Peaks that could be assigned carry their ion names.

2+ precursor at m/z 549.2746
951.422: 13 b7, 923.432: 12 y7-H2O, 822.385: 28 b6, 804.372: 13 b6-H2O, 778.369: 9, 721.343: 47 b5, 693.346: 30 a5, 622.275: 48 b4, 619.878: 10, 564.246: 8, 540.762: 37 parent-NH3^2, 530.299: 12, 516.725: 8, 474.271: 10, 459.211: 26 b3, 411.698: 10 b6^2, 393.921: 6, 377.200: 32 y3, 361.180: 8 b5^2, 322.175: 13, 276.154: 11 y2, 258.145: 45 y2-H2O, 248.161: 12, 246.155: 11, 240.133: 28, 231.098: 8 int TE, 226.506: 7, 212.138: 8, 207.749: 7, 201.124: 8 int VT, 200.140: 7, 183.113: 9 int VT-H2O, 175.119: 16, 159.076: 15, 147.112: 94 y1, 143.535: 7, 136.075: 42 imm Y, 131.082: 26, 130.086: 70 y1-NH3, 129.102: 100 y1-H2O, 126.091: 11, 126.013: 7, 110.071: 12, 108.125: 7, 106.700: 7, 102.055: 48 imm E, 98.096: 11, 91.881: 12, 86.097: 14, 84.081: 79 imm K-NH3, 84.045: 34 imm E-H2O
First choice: RC(+71.04)QYVTEK - 98%
Modifications: propionamide on C2
Molecular formula: C46H76N14O15S
Monoisotopic mass: 1096.5335 Da
Error: +1.0 ppm
Share of listed intensity explained: 74%
Cleavages seen: 5 of 7
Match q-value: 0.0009
Neutral mass: 1096.535 Da
Order not fixed by the main ion series: R1-Q3

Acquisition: The sample analysed here came from Homo sapiens. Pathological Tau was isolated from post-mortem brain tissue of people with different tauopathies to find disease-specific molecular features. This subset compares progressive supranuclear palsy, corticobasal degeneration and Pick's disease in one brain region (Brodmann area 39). Recorded for this sample: material: brain tissue, Brodmann area 39; extract: sarkosyl-insoluble fraction; clinical group: progressive supranuclear palsy. Protease for the digest: trypsin. The instrument was Q Exactive HF, and the fragmentation method was HCD.